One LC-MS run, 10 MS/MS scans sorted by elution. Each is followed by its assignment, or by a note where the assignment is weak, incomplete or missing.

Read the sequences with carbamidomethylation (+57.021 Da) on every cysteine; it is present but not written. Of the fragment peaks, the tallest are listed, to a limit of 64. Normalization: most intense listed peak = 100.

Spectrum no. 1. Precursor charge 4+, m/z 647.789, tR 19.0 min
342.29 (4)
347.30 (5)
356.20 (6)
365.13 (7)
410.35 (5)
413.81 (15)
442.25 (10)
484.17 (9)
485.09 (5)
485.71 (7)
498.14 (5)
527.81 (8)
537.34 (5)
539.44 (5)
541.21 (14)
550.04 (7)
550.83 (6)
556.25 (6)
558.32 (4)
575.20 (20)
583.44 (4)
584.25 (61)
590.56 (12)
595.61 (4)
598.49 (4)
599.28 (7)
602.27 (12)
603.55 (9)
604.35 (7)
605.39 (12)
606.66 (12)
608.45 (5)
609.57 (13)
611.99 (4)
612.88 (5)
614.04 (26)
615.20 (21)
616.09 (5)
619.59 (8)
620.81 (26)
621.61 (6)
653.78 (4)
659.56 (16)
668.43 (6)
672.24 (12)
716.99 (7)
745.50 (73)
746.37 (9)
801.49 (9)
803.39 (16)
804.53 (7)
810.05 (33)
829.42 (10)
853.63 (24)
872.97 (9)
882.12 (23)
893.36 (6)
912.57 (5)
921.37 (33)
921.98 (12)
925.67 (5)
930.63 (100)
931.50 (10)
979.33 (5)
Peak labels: 803.39 y9, 659.56 y15 2+, 716.99 y16 2+ +D, 745.50 y17 2+ +G, 810.05 y18 2+ +E, 853.63 y19 2+ +S, 882.12 y20 2+ +G, 930.63 y21 2+ +P, 620.81 y21 3+, 672.24 y23 3+ +GP, 575.20 b5, 413.81 b8 2+ +GPP, 442.25 b9 2+ +G, 829.42 b18 2+, 893.36 b19 2+ +K, 872.97 y20-H2O 2+, 921.37 y21-H2O 2+, 602.27 y7-NH3 or y13 2+, 804.53 y9 isotope
Top hit: RDSSEGPPGSEGDGGGQSKPSSGGGVDK (probable)

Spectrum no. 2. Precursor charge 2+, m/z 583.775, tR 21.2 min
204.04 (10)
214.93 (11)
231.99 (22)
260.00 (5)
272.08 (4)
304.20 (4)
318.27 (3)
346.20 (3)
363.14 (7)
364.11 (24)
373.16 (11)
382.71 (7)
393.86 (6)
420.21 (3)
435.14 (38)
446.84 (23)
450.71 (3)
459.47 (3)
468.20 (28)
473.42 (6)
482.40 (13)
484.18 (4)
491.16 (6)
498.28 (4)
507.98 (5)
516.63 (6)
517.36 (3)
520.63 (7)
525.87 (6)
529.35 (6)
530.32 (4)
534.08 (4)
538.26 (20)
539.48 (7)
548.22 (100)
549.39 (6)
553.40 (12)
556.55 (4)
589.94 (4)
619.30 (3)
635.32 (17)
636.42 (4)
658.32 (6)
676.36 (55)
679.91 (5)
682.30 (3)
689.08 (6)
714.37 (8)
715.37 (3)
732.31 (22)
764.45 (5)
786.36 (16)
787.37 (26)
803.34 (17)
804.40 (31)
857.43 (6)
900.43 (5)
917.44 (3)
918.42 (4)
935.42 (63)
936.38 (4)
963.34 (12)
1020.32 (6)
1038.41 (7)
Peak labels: 364.11 y3 +CGK, 435.14 y4 +A, 548.22 y5 +L, 676.36 y6 +K, 804.40 y7 +Q, 935.42 y8 +M, 468.20 y8 2+, 231.99 b2 +AC, 363.14 b3 +M, 491.16 b4 +Q, 619.30 b5 +K, 732.31 b6 +L, 803.34 b7 +A, 963.34 b8 +C, 482.40 b8 2+, 1020.32 b9 +G, 346.20 y3-H2O, 658.32 y6-H2O, 787.37 y7-NH3, 917.44 y8-H2O, 918.42 y8-NH3, 714.37 b6-H2O, 786.36 b7-NH3, 204.04 y2 or a2, 549.39 y5 isotope, 936.38 y8 isotope
Top hit: ACMQKLACGK (confident)

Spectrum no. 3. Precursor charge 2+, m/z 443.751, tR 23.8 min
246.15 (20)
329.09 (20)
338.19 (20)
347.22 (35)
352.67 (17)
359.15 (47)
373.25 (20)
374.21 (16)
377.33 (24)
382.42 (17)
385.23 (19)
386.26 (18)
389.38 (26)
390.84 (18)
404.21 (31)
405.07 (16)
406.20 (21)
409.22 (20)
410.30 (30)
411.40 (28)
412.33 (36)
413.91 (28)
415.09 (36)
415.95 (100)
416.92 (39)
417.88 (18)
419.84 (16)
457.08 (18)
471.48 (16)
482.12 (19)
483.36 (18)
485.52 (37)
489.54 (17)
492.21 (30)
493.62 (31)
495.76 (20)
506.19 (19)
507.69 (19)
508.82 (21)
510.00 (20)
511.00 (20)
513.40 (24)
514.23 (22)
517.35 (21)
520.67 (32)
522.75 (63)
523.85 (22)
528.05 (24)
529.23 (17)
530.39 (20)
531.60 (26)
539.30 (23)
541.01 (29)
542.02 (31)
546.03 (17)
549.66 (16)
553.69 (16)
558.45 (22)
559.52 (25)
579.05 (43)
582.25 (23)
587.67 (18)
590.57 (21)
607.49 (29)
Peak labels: 246.15 y2 +AR, 359.15 y3 +L, 415.09 b4, 528.05 b5 +L
Top hit: (ac)-LDGSLLAR (unlikely)

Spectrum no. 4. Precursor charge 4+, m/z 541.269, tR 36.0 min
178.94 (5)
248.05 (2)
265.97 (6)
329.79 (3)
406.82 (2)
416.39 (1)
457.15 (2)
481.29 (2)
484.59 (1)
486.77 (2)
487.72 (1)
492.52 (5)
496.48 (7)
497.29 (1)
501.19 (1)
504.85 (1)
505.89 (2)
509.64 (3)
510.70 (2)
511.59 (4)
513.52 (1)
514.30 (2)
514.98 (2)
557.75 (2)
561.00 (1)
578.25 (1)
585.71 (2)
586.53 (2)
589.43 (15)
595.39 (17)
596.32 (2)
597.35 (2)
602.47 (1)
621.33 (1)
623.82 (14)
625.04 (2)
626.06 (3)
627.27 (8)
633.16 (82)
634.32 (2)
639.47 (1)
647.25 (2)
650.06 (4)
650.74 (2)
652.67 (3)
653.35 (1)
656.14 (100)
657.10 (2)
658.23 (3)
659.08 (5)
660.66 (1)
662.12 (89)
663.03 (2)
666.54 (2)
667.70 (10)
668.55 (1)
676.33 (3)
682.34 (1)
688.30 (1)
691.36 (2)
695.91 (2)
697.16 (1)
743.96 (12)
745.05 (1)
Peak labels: 178.94 y1 +C, 265.97 y2 +S, 676.33 y6, 743.96 b13 2+, 595.39 b16 3+ +PSL, 633.16 b17 3+ +L, 662.12 b18 3+ +S, 658.23 y6-H2O, 589.43 b16-H2O 3+
Top hit: VERPDSQTNKPPHPSLLSC (probable)

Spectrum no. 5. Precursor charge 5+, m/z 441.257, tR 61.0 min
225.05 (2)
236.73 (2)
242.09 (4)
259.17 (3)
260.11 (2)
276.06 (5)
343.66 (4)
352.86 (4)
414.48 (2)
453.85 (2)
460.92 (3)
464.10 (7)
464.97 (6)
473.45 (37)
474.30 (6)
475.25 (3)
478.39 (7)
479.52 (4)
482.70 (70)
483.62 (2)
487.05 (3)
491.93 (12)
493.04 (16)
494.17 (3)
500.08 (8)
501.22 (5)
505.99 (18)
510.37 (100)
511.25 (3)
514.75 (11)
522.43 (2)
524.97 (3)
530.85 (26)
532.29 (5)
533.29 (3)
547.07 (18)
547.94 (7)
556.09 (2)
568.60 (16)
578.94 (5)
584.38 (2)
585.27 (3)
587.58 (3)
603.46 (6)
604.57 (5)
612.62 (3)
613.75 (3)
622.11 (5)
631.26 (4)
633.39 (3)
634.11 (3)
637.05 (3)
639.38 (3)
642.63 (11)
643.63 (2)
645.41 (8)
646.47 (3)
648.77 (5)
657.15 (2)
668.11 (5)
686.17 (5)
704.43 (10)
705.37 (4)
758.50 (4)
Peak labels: 603.46 y5, 704.43 y6 +T, 473.45 y8 2+ +LK, 493.04 y12 3+, 568.60 y14 3+ +II, 276.06 b2 +FQ, 530.85 y9 2+ or y13 3+, 705.37 y6 isotope
Top hit: FQSHIIIRFDLKTETILK (probable)

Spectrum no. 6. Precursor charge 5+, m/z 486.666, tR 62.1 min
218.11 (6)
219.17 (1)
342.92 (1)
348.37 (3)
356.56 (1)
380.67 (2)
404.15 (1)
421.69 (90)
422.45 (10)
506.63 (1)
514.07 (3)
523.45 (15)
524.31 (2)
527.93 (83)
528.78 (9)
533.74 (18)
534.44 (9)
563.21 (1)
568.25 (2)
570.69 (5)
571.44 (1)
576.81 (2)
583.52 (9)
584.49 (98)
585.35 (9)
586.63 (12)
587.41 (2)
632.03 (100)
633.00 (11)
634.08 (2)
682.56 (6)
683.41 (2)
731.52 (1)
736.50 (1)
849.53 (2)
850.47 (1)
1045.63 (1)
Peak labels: 218.11 y2 +AK, 348.37 y6 2+, 533.74 y9 2+ +LEE, 583.52 y10 2+ +V, 632.03 y11 2+ +P, 421.69 y11 3+, 527.93 b9 2+, 584.49 b10 2+ +I, 682.56 b12 2+ +PV, 523.45 y14-H2O 3+
Top hit: AKMDELRPLIPVLEEYKADAK (probable)

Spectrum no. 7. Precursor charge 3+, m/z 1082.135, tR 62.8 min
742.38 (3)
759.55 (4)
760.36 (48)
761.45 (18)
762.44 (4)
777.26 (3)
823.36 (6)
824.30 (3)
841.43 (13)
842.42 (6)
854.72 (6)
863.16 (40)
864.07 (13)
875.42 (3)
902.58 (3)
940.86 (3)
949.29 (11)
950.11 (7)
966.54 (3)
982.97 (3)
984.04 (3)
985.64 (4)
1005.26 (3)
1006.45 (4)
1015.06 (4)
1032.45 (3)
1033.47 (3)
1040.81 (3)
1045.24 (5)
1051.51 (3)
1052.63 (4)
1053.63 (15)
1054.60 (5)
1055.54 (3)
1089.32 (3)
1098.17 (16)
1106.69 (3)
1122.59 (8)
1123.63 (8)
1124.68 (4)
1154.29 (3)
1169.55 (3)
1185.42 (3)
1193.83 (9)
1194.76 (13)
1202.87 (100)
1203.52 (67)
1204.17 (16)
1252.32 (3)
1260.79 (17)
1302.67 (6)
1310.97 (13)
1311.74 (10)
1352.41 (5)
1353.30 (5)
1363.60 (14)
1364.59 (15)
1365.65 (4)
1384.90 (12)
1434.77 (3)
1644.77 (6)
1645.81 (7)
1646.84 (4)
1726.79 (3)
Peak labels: 760.36 y6, 875.42 y7 +D, 1006.45 y8 +M, 1169.55 y9 +Y, 863.16 y13 2+, 949.29 y15 2+ +GD, 1154.29 y19 2+, 1202.87 y20 2+ +P, 1310.97 y22 2+ +TD, 841.43 b7, 1051.51 b9 +PL, 1122.59 b10 +A, 1353.30 b23 2+, 742.38 y6-H2O, 1193.83 y20-H2O 2+, 823.36 b7-H2O, 761.45 y6 isotope, 824.30 b7-H2O isotope, 842.42 b7 isotope
Top hit: FGSWM(ox)TDPLAPEGDNRVWYMDGYHNNR (probable)

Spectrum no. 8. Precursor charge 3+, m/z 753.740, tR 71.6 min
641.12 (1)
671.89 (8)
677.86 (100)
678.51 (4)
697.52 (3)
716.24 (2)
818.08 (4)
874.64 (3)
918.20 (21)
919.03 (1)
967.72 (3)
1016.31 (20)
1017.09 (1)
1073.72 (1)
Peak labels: 697.52 y11 2+, 818.08 y13 2+ +QI, 874.64 y14 2+ +L, 918.20 y15 2+ +S, 967.72 y16 2+ +V, 1016.31 y17 2+ +P, 677.86 y17 3+
Top hit: LDPVSLQILQTWNTSYPKR (probable)

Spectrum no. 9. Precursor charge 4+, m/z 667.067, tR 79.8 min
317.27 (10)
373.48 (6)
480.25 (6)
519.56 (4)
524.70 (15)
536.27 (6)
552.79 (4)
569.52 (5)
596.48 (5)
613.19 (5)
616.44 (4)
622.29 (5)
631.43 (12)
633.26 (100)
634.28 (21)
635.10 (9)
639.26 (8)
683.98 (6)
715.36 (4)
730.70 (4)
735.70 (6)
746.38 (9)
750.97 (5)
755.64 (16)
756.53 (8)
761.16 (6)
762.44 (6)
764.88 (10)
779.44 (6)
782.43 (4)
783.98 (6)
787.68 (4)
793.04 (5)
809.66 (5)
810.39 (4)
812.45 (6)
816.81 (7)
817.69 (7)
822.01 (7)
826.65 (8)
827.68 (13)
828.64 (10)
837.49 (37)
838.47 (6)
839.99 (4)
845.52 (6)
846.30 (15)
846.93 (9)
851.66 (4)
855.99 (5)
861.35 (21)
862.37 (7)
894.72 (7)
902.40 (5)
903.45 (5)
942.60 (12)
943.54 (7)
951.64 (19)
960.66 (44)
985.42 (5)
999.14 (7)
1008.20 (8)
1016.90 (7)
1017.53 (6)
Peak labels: 536.27 y4, 633.26 y5 +P, 317.27 y5 2+, 746.38 y6 +I, 861.35 y7 +D, 715.36 y11 2+, 762.44 b6, 524.70 b9 2+ +TNA, 764.88 b13 2+, 960.66 b16 2+ +YID, 837.49 b14-H2O 2+, 846.30 b14 2+ or b7-NH3, 862.37 y7 isotope
Top hit: VHYAYQTNASTYEYIDIPFQNK (confident)

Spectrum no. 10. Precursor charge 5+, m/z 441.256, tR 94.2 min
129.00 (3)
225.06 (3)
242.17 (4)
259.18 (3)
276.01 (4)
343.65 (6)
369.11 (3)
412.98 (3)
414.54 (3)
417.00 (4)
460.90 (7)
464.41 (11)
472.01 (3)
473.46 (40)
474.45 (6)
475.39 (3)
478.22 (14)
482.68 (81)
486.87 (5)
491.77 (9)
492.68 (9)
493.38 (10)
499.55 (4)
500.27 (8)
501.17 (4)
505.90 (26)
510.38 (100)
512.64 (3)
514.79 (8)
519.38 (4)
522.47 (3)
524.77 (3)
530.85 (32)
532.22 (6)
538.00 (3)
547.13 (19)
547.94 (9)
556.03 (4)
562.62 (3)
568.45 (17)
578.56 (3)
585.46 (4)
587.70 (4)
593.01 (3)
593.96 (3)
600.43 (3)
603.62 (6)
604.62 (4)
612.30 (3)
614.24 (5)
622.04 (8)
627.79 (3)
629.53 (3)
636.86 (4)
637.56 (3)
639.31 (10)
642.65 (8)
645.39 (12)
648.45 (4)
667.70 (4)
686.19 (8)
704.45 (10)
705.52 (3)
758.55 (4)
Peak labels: 704.45 y6, 473.46 y8 2+ +LK, 493.38 y12 3+, 568.45 y14 3+ +II, 500.27 b4, 530.85 y9 2+ or y13 3+, 705.52 y6 isotope
Top hit: FQSHIIIRFDLKTETILK (confident)

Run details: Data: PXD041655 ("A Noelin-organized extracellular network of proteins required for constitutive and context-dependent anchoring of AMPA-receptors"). The study's record names Mus musculus and Rattus norvegicus. The sample: method: Orbitrap Elite, nanoLC-MS/MS, CID top-10, positive; genotype: wild type; treatment: affinity purification with anti-His-tag antibody. Protease for the digest: trypsin. Note that fragmentation was by CID. Fragment masses are of low resolution, good to about 0.5 m/z.